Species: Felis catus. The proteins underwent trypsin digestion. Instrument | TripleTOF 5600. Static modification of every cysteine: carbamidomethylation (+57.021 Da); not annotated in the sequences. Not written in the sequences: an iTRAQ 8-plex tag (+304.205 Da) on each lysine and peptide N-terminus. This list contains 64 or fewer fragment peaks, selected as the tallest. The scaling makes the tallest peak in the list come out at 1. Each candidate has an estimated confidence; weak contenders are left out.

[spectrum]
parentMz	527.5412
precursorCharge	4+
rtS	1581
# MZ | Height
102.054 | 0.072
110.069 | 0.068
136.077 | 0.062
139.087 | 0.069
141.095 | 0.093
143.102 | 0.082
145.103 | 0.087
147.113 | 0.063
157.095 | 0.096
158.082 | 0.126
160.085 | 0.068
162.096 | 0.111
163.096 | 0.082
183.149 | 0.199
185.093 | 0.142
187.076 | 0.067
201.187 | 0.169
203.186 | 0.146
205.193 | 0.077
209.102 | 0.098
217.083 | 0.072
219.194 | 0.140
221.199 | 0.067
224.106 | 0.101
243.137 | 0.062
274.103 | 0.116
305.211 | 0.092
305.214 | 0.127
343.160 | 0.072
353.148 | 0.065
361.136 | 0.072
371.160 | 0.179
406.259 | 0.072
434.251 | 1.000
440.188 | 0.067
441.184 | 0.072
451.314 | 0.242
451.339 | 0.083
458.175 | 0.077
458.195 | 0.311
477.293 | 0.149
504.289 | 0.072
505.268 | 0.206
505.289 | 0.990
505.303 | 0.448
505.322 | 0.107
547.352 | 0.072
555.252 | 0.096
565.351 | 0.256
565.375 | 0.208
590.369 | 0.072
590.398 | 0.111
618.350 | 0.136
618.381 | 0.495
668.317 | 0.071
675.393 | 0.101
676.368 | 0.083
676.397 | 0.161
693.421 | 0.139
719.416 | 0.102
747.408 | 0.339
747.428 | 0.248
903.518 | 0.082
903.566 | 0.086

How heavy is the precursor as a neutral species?
The neutral mass is 2106.136 Da, from (m/z − 1.00728) × 4.

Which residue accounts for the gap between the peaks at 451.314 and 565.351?
Gap: 114.037 | Match: asparagine (N) | Residue mass: 114.043

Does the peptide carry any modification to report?
Negative.

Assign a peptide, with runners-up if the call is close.
EALEPSGESPIQNK
P(correct): 99%

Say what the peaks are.
102.054 → imm. E
274.103 → internal-SGE
305.211 → intact tag
361.136 → internal-SGES
406.259 → a1
434.251 → b1
451.314 → y1
477.293 → a2
505.289 → b2
547.352 → y2-H2O
565.351 → y2
618.381 → b3
676.397 → y3-NH3
693.421 → y3
747.428 → b4
903.566 → y5

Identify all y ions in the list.
y1, y2, y3 and y5.

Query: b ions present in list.
b1, b2, b3 and b4.

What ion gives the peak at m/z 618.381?
That peak, m/z 618.381, is b3: the first 3 residues (EAL), charge 1+.

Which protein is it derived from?
Erlin (ERLIN2, A0ABI7YK97), residues 383 to 396.